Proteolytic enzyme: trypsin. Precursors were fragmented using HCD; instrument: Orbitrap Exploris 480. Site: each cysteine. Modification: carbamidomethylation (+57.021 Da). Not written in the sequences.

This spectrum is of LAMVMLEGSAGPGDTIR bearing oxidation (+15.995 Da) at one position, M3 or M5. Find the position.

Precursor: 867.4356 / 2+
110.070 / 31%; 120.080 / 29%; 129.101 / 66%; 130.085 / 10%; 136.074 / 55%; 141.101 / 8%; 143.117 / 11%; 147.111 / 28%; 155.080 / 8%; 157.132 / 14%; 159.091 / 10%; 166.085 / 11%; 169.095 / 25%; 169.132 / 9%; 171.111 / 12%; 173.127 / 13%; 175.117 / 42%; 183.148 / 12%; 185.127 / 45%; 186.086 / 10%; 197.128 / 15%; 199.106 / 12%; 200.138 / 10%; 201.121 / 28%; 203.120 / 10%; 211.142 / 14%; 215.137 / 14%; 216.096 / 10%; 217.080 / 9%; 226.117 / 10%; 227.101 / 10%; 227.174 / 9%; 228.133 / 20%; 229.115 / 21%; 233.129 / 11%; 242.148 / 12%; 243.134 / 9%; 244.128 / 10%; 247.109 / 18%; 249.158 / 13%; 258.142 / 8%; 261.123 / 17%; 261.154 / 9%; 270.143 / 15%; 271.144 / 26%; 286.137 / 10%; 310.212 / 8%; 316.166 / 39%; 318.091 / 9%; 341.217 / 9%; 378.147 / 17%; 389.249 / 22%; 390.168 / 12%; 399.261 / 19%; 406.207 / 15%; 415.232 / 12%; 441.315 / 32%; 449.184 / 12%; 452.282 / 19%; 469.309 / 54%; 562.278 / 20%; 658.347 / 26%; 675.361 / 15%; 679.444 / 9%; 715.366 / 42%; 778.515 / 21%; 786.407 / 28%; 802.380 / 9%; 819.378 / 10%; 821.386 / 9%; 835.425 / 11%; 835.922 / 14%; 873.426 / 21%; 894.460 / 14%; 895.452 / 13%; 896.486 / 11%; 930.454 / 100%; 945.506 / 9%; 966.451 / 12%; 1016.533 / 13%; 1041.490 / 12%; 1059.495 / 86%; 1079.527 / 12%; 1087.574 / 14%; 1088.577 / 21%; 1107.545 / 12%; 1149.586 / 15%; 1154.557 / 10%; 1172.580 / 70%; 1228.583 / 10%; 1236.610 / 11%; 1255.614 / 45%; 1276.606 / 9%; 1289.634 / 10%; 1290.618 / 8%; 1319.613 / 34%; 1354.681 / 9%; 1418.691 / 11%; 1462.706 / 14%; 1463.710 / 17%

site: M5 | peptide: LAMVM(ox)LEGSAGPGDTIR. Looking at b3 at 316.166, b4 at 415.232 and y13 at 1319.613, the match is with M5, not with M3.

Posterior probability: 0.99
Peak identities:
ion	m/z
a2	157.132
y1	175.117
b2	185.127
int GSA	216.096
int AGP	226.117
b3	316.166
int MVM(ox)	378.147
y3	389.249
int M(ox)LE	390.168
b4	415.232
int AMVM(ox)	449.184
y6	658.347
y7	715.366
y8	786.407
prec-CH4SO^2+	835.425
prec-CH4SO^2+ isotope	835.922
y9	873.426
y10	930.454
y11-H2O	1041.490
y11	1059.495
y12-H2O	1154.557
y12	1172.580
y13-CH4SO	1255.614
y13	1319.613
y14-CH4SO	1354.681
y14	1418.691